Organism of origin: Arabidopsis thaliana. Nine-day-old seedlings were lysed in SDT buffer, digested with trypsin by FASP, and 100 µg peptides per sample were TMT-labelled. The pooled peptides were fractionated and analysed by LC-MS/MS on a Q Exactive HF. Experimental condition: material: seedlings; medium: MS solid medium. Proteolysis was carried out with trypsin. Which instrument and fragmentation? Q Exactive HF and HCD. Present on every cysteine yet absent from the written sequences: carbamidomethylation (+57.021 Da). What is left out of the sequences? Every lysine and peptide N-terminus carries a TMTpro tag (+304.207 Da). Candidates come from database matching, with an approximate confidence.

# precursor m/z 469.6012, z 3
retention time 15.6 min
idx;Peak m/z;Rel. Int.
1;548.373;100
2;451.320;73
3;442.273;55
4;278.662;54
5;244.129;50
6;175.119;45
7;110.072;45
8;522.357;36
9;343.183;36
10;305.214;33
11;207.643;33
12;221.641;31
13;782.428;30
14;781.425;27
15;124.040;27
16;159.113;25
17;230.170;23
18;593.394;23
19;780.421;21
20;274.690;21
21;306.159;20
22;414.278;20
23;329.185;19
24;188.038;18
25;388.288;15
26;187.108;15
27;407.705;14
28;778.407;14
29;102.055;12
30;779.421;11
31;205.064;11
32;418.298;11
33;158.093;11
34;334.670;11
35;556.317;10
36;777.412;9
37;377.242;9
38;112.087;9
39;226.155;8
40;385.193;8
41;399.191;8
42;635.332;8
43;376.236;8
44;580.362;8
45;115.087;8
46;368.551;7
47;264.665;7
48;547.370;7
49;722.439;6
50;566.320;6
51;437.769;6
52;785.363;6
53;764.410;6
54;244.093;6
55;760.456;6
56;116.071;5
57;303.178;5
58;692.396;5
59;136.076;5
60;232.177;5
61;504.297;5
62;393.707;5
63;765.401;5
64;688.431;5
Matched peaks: y1 +K at 451.320; y2 +A at 522.357; y3 +A at 593.394; y4 +E at 722.439; b1 +H at 442.273; b1^2 at 221.641; b2 +N at 556.317; b2^2 at 278.662; b3^2 +E at 343.183; b4^2 +E at 407.705; b3-17^2 at 334.670; b4-17^2 at 399.191; a1 at 414.278; E immonium at 102.055; H immonium at 110.072; whole tag at 305.214
Peptide: HNEEAAK
Conf.: 99%
Modifications: only the fixed ones
Elemental formula: C48[13C]14H101N13[15N]4O19
Calculated mass: 1405.7811 Da
Error: +0.5 ppm
Matched intensity: 39%
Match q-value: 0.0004
Measured neutral mass: 1405.782 Da
Stretches of unproven order: none